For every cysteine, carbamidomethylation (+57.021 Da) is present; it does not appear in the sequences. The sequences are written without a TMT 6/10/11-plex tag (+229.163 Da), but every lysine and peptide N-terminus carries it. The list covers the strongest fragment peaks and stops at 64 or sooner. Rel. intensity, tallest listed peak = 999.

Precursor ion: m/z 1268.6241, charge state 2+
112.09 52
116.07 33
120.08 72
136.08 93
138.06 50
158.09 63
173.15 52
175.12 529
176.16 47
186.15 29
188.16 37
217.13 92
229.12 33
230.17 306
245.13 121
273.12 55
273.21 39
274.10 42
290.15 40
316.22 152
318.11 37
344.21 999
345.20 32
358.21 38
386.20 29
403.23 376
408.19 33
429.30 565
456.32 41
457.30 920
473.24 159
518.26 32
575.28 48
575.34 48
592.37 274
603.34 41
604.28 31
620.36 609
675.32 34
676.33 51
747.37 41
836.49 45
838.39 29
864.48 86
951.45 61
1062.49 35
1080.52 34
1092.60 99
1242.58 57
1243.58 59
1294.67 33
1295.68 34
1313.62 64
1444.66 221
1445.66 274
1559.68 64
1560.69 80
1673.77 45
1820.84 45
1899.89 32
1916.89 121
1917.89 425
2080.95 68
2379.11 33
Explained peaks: {"y1 +R": 175.12, "y2 +D": 290.15, "y3 +I": 403.23, "y4 +D": 518.26, "y5 +G": 575.28, "y6 +T": 676.33, "y7 +A": 747.37, "y9 +GF": 951.45, "y11 +YQ": 1242.58, "y12 +A": 1313.62, "y13 +M": 1444.66, "y14 +D": 1559.68, "y17 +PFI": 1916.89, "b1 +N": 344.21, "b2 +L": 457.30, "b3 +Y": 620.36, "b5 +PF": 864.48, "b7 +ID": 1092.60, "b9 +MA": 1294.67, "y1-NH3": 158.09, "y2-NH3": 273.12, "y3-NH3": 386.20, "y10-NH3": 1062.49, "b3-NH3": 603.34, "a1": 316.22, "a2": 429.30, "a3": 592.37, "a5": 836.49, "int(PF-CO)": 217.13, "int(ID)": 229.12, "int(PF)": 245.13, "int(TGD)": 274.10, "int(DMA)": 318.11, "int(PFI)": 358.21, "int(YPF)": 408.19, "int(PFID)": 473.24, "int(PFIDM)": 604.28, "int(PFIDMA)": 675.32, "immonium R-NH3": 112.09, "immonium F": 120.08, "immonium Y": 136.08, "intact tag": 230.17, "y11 isotope": 1243.58, "b9 isotope": 1295.68, "y13 isotope": 1445.66, "y14 isotope": 1560.69}
First choice: NLYPFIDMAYQGFATGDIDR [99%]
PTMs: only the fixed ones; Elemental formula: C113[13C]4H171N26[15N]O34S; Intensity explained: 87%; Measured neutral mass: 2535.234 Da; Order taken from the database: P4-F5, Y10-Q11, G12-F13

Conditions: The origin of the sample is Drosophila melanogaster. Experimental condition: extract: iPOND streptavidin pull-down of EdU-labelled nascent chromatin; multiplexed conditions: EdU pulse and thymidine chase replicates. Cleavage enzyme: trypsin. Fragmentation by HCD.